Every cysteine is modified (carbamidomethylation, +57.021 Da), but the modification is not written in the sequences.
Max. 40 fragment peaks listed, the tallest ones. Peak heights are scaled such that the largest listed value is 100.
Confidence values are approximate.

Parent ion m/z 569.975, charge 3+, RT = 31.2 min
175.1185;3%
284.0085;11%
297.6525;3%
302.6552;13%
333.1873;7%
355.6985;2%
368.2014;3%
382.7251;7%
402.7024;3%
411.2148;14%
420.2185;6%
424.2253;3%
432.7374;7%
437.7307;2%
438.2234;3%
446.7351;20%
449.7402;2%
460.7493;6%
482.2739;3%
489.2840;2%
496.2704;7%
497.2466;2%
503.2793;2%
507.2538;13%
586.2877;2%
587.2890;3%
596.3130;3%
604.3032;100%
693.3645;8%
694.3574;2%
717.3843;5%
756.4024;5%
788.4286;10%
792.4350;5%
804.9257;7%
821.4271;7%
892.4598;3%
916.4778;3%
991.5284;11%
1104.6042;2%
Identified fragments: {"175.12": "y1 +R", "333.19": "y3 +AS", "420.22": "y4 +S", "507.25": "y5 +S", "604.30": "y6 +P", "302.66": "y6++", "717.38": "y7 +L", "788.43": "y8 +A", "916.48": "y9 +Q", "756.40": "y14++", "804.93": "y15++ +P", "596.31": "b5", "693.36": "b6 +P", "792.44": "b7 +V", "460.75": "b8++ +Q", "991.53": "b9 +A", "496.27": "b9++", "1104.60": "b10 +L", "586.29": "y6-H2O", "449.74": "y9-H2O++", "368.20": "int(PNR)", "482.27": "int(REPV)", "497.25": "int(PNRE)"}
Ranked matches:
  VPNREPVQALPSSASR (very high)
Mods: none
Elemental formula: C72H122N24O24
Matched intensity: 71%
Bond coverage: 12 of 15
Species: Homo sapiens
Residues the ladder does not order: N3-E5, A14-S15

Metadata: Sampled organism(s): Homo sapiens. Method used for fragmentation: HCD.